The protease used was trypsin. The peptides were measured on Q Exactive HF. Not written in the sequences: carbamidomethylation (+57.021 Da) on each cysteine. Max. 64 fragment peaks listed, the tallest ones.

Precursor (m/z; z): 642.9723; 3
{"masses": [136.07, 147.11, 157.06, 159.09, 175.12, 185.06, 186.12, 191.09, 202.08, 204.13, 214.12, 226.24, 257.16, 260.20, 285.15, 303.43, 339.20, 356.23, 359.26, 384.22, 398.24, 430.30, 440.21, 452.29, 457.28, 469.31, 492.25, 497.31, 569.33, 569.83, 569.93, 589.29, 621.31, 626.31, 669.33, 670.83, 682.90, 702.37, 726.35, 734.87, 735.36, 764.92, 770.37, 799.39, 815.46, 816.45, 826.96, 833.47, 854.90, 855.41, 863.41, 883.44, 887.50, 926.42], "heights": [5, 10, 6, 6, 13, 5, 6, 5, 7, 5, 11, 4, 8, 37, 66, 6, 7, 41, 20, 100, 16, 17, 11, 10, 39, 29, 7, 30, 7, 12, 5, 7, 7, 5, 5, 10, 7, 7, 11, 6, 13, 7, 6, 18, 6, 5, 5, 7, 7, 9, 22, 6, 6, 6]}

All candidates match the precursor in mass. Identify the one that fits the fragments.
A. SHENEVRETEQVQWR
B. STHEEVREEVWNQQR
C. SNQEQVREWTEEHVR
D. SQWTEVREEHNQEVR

SNQEQVREWTEEHVR, listed as C.

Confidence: almost certain, 99%
Fragment matches: imm(W) 159.09, y1 175.12, b2-NH3 185.06, b2 202.08, y2-NH3 257.16, y9^2 621.31, y5 669.33, y10^2 670.83, y11-NH3^2 726.35, y11^2 734.87, y6 770.37, y12^2 799.39, y13-NH3^2 854.90, y13-NH3^2 iso1 855.41, y13^2 863.41